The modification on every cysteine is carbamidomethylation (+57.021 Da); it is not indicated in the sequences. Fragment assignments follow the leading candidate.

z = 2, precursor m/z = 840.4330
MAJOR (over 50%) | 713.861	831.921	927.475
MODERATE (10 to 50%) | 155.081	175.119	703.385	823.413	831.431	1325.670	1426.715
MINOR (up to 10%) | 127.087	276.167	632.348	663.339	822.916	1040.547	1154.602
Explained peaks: y1 +R (175.119), y2 +T (276.167), y5 +NNK (632.348), y6 +A (703.385), y8 +SH (927.475), y10 +NI (1154.602), y12 +GN (1325.670), y12(2+) (663.339), y13 +T (1426.715), y13(2+) (713.861), b2 +GP (155.081), y7-NH3 (823.413), a2 (127.087), prec-H2O(2+) (831.431), prec-NH3(2+) (831.921)
Peptide: GPVTGNNISHANNKTR (almost certain)
PTMs: none; Molecular formula: C68H114N26O24; Calculated mass: 1678.8499 Da; Mass error: +0.9 ppm; Share of listed intensity explained: 97%; Bond coverage: 9 of 15; Protein: Large ribosomal subunit protein bL28 (rpmB, Q88C99); Protein positions: 11-26; Protein's organism: Pseudomonas putida

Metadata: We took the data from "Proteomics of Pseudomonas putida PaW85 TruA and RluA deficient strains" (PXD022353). Sampled organism(s): Pseudomonas putida KT2440. Experimental condition: strain: PaW85 (KT2440 isogenic); material: whole cells; genotype: wild type; medium: M9 glucose + casamino acids; time: mid-log phase. Protease for the digest: trypsin. Spectra from LTQ Orbitrap XL.